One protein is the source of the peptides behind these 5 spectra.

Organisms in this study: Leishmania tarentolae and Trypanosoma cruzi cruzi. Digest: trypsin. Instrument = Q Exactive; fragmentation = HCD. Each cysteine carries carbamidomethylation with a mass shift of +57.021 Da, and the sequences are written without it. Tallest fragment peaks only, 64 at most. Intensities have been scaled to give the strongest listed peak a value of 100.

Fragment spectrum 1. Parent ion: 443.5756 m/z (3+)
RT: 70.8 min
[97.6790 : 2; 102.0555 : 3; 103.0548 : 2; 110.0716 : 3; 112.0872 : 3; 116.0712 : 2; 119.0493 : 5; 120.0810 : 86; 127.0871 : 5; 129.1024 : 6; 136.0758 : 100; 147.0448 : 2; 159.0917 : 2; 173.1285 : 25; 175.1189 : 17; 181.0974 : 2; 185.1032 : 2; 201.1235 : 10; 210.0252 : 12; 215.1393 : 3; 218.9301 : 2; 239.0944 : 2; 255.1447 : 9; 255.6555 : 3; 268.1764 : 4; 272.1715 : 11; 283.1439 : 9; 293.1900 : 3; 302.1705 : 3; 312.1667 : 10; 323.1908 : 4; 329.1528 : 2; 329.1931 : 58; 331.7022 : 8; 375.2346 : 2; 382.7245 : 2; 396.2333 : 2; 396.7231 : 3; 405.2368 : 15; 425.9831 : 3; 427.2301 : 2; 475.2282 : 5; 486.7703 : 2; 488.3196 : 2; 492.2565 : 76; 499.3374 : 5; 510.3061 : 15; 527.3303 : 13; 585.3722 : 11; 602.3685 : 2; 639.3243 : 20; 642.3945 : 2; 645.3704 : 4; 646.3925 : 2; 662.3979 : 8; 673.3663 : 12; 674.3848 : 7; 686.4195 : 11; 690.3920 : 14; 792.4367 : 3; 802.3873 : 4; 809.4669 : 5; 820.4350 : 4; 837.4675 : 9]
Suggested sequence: KRLEYFYGPR
Conf.: 0.99
Fragment annotation:
[97.6790 : 2 = ?; 102.0555 : 3 = imm E; 103.0548 : 2 = ?; 110.0716 : 3 = ?; 112.0872 : 3 = imm R-NH3; 116.0712 : 2 = ?; 119.0493 : 5 = ?; 120.0810 : 86 = imm F; 127.0871 : 5 = ?; 129.1024 : 6 = ?; 136.0758 : 100 = imm Y; 147.0448 : 2 = ?; 159.0917 : 2 = ?; 173.1285 : 25 = ?; 175.1189 : 17 = y1; 181.0974 : 2 = ?; 185.1032 : 2 = ?; 201.1235 : 10 = ?; 210.0252 : 12 = ?; 215.1393 : 3 = ?; 218.9301 : 2 = ?; 239.0944 : 2 = ?; 255.1447 : 9 = y2-NH3; 255.6555 : 3 = b4-NH3++; 268.1764 : 4 = b2-NH3; 272.1715 : 11 = y2; 283.1439 : 9 = ?; 293.1900 : 3 = ?; 302.1705 : 3 = ?; 312.1667 : 10 = y3-NH3; 323.1908 : 4 = ?; 329.1528 : 2 = ?; 329.1931 : 58 = y3; 331.7022 : 8 = ?; 375.2346 : 2 = ?; 382.7245 : 2 = ?; 396.2333 : 2 = ?; 396.7231 : 3 = ?; 405.2368 : 15 = ?; 425.9831 : 3 = ?; 427.2301 : 2 = ?; 475.2282 : 5 = y4-NH3; 486.7703 : 2 = ?; 488.3196 : 2 = ?; 492.2565 : 76 = y4; 499.3374 : 5 = a4; 510.3061 : 15 = b4-NH3; 527.3303 : 13 = b4; 585.3722 : 11 = ?; 602.3685 : 2 = ?; 639.3243 : 20 = y5; 642.3945 : 2 = ?; 645.3704 : 4 = ?; 646.3925 : 2 = ?; 662.3979 : 8 = a5; 673.3663 : 12 = b5-NH3; 674.3848 : 7 = ?; 686.4195 : 11 = ?; 690.3920 : 14 = b5; 792.4367 : 3 = ?; 802.3873 : 4 = y6; 809.4669 : 5 = a6; 820.4350 : 4 = b6-NH3; 837.4675 : 9 = b6]

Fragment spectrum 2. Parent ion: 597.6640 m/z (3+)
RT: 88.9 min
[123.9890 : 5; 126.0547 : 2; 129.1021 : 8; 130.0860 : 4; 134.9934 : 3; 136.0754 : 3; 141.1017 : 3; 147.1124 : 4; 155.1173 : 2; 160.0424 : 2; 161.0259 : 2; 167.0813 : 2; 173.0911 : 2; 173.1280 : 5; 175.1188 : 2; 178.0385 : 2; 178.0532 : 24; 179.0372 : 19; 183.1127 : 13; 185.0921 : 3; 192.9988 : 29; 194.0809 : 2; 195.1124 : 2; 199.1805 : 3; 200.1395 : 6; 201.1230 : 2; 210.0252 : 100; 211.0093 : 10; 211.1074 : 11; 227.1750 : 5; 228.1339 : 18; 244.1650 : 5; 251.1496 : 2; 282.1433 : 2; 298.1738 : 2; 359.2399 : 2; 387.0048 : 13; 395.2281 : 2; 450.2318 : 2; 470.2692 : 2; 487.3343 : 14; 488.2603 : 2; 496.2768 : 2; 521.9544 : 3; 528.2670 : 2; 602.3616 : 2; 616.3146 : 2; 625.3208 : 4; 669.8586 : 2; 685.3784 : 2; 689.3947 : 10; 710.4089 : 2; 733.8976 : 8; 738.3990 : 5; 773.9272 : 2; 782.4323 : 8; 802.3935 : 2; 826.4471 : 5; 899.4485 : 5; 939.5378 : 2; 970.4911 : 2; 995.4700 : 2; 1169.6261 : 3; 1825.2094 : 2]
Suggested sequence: LNPPSITELHSDLRAK
Conf.: 0.99
Fragment annotation:
[123.9890 : 5 = ?; 126.0547 : 2 = ?; 129.1021 : 8 = y1-H2O; 130.0860 : 4 = y1-NH3; 134.9934 : 3 = ?; 136.0754 : 3 = ?; 141.1017 : 3 = ?; 147.1124 : 4 = y1; 155.1173 : 2 = ?; 160.0424 : 2 = ?; 161.0259 : 2 = ?; 167.0813 : 2 = ?; 173.0911 : 2 = ?; 173.1280 : 5 = ?; 175.1188 : 2 = ?; 178.0385 : 2 = ?; 178.0532 : 24 = ?; 179.0372 : 19 = ?; 183.1127 : 13 = ?; 185.0921 : 3 = ?; 192.9988 : 29 = ?; 194.0809 : 2 = ?; 195.1124 : 2 = ?; 199.1805 : 3 = ?; 200.1395 : 6 = a2; 201.1230 : 2 = y2-NH3; 210.0252 : 100 = ?; 211.0093 : 10 = ?; 211.1074 : 11 = b2-NH3; 227.1750 : 5 = ?; 228.1339 : 18 = b2; 244.1650 : 5 = ?; 251.1496 : 2 = ?; 282.1433 : 2 = internal PPS; 298.1738 : 2 = internal PSI; 359.2399 : 2 = ?; 387.0048 : 13 = ?; 395.2281 : 2 = internal PPSI; 450.2318 : 2 = ?; 470.2692 : 2 = y8++; 487.3343 : 14 = y4; 488.2603 : 2 = ?; 496.2768 : 2 = internal PPSIT; 521.9544 : 3 = y14+++; 528.2670 : 2 = internal PSITE; 602.3616 : 2 = y5; 616.3146 : 2 = ?; 625.3208 : 4 = internal PPSITE; 669.8586 : 2 = ?; 685.3784 : 2 = y12++; 689.3947 : 10 = y6; 710.4089 : 2 = ?; 733.8976 : 8 = y13++; 738.3990 : 5 = ?; 773.9272 : 2 = ?; 782.4323 : 8 = y14++; 802.3935 : 2 = ?; 826.4471 : 5 = y7; 899.4485 : 5 = ?; 939.5378 : 2 = y8; 970.4911 : 2 = ?; 995.4700 : 2 = ?; 1169.6261 : 3 = y10; 1825.2094 : 2 = ?]

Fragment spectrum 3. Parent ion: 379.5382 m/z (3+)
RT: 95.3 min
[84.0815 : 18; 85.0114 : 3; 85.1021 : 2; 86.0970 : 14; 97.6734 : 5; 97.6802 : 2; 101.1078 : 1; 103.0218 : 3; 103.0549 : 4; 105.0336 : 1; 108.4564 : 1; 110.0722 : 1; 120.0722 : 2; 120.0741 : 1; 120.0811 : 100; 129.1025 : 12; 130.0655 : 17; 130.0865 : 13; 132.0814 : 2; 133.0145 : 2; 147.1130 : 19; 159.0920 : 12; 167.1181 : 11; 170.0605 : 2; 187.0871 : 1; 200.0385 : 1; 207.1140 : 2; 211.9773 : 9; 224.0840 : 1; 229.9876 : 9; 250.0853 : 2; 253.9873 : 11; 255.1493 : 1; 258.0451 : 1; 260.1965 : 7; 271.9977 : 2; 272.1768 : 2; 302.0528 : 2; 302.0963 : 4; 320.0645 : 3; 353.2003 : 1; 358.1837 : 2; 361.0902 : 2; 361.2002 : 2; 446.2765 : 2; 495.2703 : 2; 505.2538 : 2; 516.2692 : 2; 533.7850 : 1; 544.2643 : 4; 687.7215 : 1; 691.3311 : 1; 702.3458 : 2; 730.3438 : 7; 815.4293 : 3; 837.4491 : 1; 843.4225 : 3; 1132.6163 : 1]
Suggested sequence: FSRNWWLK
Conf.: 0.99
Fragment annotation:
[84.0815 : 18 = imm K-NH3; 85.0114 : 3 = ?; 85.1021 : 2 = ?; 86.0970 : 14 = imm L/I; 97.6734 : 5 = ?; 97.6802 : 2 = ?; 101.1078 : 1 = imm K; 103.0218 : 3 = ?; 103.0549 : 4 = ?; 105.0336 : 1 = ?; 108.4564 : 1 = ?; 110.0722 : 1 = ?; 120.0722 : 2 = ?; 120.0741 : 1 = ?; 120.0811 : 100 = imm F; 129.1025 : 12 = y1-H2O; 130.0655 : 17 = ?; 130.0865 : 13 = y1-NH3; 132.0814 : 2 = ?; 133.0145 : 2 = ?; 147.1130 : 19 = y1; 159.0920 : 12 = imm W; 167.1181 : 11 = ?; 170.0605 : 2 = ?; 187.0871 : 1 = ?; 200.0385 : 1 = ?; 207.1140 : 2 = a2; 211.9773 : 9 = ?; 224.0840 : 1 = ?; 229.9876 : 9 = ?; 250.0853 : 2 = ?; 253.9873 : 11 = ?; 255.1493 : 1 = ?; 258.0451 : 1 = ?; 260.1965 : 7 = y2; 271.9977 : 2 = ?; 272.1768 : 2 = ?; 302.0528 : 2 = ?; 302.0963 : 4 = ?; 320.0645 : 3 = ?; 353.2003 : 1 = ?; 358.1837 : 2 = internal SRN; 361.0902 : 2 = ?; 361.2002 : 2 = ?; 446.2765 : 2 = y3; 495.2703 : 2 = y7++; 505.2538 : 2 = b4; 516.2692 : 2 = ?; 533.7850 : 1 = ?; 544.2643 : 4 = internal SRNW; 687.7215 : 1 = ?; 691.3311 : 1 = b5; 702.3458 : 2 = ?; 730.3438 : 7 = ?; 815.4293 : 3 = ?; 837.4491 : 1 = ?; 843.4225 : 3 = ?; 1132.6163 : 1 = ?]

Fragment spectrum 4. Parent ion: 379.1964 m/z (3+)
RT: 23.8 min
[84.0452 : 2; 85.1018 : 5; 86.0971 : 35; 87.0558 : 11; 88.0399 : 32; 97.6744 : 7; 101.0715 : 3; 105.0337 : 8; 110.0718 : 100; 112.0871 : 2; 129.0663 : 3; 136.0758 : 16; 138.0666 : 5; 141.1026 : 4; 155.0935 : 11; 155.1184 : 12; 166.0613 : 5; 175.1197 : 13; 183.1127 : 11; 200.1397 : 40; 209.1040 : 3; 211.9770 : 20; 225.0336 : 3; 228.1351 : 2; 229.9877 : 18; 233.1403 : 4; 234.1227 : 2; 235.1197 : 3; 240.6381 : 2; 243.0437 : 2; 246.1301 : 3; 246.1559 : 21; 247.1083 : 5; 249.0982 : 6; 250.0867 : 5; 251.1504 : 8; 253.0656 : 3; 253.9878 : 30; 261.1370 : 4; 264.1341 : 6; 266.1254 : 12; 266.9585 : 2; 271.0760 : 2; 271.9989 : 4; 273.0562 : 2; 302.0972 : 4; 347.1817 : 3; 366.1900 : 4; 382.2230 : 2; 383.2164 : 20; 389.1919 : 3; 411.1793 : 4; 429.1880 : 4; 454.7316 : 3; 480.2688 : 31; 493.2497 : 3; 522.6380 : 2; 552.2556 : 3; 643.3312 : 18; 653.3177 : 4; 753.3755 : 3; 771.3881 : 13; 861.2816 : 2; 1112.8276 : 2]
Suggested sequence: NLHQYPHAR
Conf.: 0.99
Fragment annotation:
[84.0452 : 2 = imm Q-NH3; 85.1018 : 5 = ?; 86.0971 : 35 = imm L/I; 87.0558 : 11 = a1; 88.0399 : 32 = ?; 97.6744 : 7 = ?; 101.0715 : 3 = imm Q; 105.0337 : 8 = ?; 110.0718 : 100 = imm H; 112.0871 : 2 = imm R-NH3; 129.0663 : 3 = ?; 136.0758 : 16 = imm Y; 138.0666 : 5 = ?; 141.1026 : 4 = ?; 155.0935 : 11 = ?; 155.1184 : 12 = ?; 166.0613 : 5 = ?; 175.1197 : 13 = y1; 183.1127 : 11 = ?; 200.1397 : 40 = a2; 209.1040 : 3 = internal HA; 211.9770 : 20 = ?; 225.0336 : 3 = ?; 228.1351 : 2 = b2; 229.9877 : 18 = ?; 233.1403 : 4 = ?; 234.1227 : 2 = ?; 235.1197 : 3 = internal PH; 240.6381 : 2 = y4++; 243.0437 : 2 = ?; 246.1301 : 3 = ?; 246.1559 : 21 = y2; 247.1083 : 5 = ?; 249.0982 : 6 = ?; 250.0867 : 5 = ?; 251.1504 : 8 = internal LH; 253.0656 : 3 = ?; 253.9878 : 30 = ?; 261.1370 : 4 = ?; 264.1341 : 6 = ?; 266.1254 : 12 = internal HQ; 266.9585 : 2 = ?; 271.0760 : 2 = ?; 271.9989 : 4 = ?; 273.0562 : 2 = ?; 302.0972 : 4 = ?; 347.1817 : 3 = b3-H2O; 366.1900 : 4 = y3-NH3; 382.2230 : 2 = ?; 383.2164 : 20 = y3; 389.1919 : 3 = ?; 411.1793 : 4 = ?; 429.1880 : 4 = internal HQY; 454.7316 : 3 = y7++; 480.2688 : 31 = y4; 493.2497 : 3 = b4; 522.6380 : 2 = ?; 552.2556 : 3 = ?; 643.3312 : 18 = y5; 653.3177 : 4 = ?; 753.3755 : 3 = b6; 771.3881 : 13 = y6; 861.2816 : 2 = ?; 1112.8276 : 2 = ?]

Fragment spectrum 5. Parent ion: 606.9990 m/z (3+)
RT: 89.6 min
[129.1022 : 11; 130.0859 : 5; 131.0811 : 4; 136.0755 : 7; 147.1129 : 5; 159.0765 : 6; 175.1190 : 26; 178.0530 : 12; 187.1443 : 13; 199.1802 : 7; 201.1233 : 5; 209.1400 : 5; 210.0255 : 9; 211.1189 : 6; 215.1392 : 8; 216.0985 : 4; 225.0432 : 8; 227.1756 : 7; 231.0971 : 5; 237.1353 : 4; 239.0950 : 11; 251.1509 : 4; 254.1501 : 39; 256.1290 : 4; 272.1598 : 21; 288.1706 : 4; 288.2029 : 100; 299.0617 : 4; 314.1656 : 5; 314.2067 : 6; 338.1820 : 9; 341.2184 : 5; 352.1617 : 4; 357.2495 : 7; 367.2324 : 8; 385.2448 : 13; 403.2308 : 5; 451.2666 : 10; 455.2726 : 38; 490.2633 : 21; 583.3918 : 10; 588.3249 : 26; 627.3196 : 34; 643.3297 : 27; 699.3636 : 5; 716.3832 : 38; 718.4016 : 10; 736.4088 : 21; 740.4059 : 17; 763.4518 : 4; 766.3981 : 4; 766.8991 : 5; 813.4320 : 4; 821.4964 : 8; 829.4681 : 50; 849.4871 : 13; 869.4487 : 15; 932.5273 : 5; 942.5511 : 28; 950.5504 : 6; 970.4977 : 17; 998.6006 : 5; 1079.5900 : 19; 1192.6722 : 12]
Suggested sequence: ARLNPPSITELHSDLR
Conf.: 0.99
Fragment annotation:
[129.1022 : 11 = ?; 130.0859 : 5 = ?; 131.0811 : 4 = ?; 136.0755 : 7 = ?; 147.1129 : 5 = ?; 159.0765 : 6 = ?; 175.1190 : 26 = y1; 178.0530 : 12 = ?; 187.1443 : 13 = internal IT-CO; 199.1802 : 7 = ?; 201.1233 : 5 = internal SI; 209.1400 : 5 = ?; 210.0255 : 9 = ?; 211.1189 : 6 = b2-NH3; 215.1392 : 8 = internal IT; 216.0985 : 4 = ?; 225.0432 : 8 = ?; 227.1756 : 7 = ?; 231.0971 : 5 = internal TE; 237.1353 : 4 = ?; 239.0950 : 11 = ?; 251.1509 : 4 = internal LH; 254.1501 : 39 = ?; 256.1290 : 4 = ?; 272.1598 : 21 = ?; 288.1706 : 4 = ?; 288.2029 : 100 = y2; 299.0617 : 4 = ?; 314.1656 : 5 = y5++; 314.2067 : 6 = ?; 338.1820 : 9 = internal LHS; 341.2184 : 5 = ?; 352.1617 : 4 = ?; 357.2495 : 7 = ?; 367.2324 : 8 = ?; 385.2448 : 13 = ?; 403.2308 : 5 = y3; 451.2666 : 10 = ?; 455.2726 : 38 = b4; 490.2633 : 21 = y4; 583.3918 : 10 = ?; 588.3249 : 26 = b11-NH3++; 627.3196 : 34 = y5; 643.3297 : 27 = ?; 699.3636 : 5 = ?; 716.3832 : 38 = ?; 718.4016 : 10 = b7-H2O; 736.4088 : 21 = b7; 740.4059 : 17 = y6; 763.4518 : 4 = ?; 766.3981 : 4 = b14++; 766.8991 : 5 = b14++ iso1; 813.4320 : 4 = ?; 821.4964 : 8 = a8; 829.4681 : 50 = ?; 849.4871 : 13 = b8; 869.4487 : 15 = y7; 932.5273 : 5 = b9-H2O; 942.5511 : 28 = ?; 950.5504 : 6 = b9; 970.4977 : 17 = y8; 998.6006 : 5 = ?; 1079.5900 : 19 = b10; 1192.6722 : 12 = b11]

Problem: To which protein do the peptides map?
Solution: Uncharacterized protein (LtaPh_3658400, A0A640L1K6, Leishmania tarentolae).

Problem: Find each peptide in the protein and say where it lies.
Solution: NLHQYPHAR (44-52), FSRNWWLK (63-70), ARLNPPSITELHSDLR (244-259), LNPPSITELHSDLRAK (246-261), KRLEYFYGPR (281-290).

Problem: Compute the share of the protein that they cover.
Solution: Covered: 45 of 322 residues = 14%.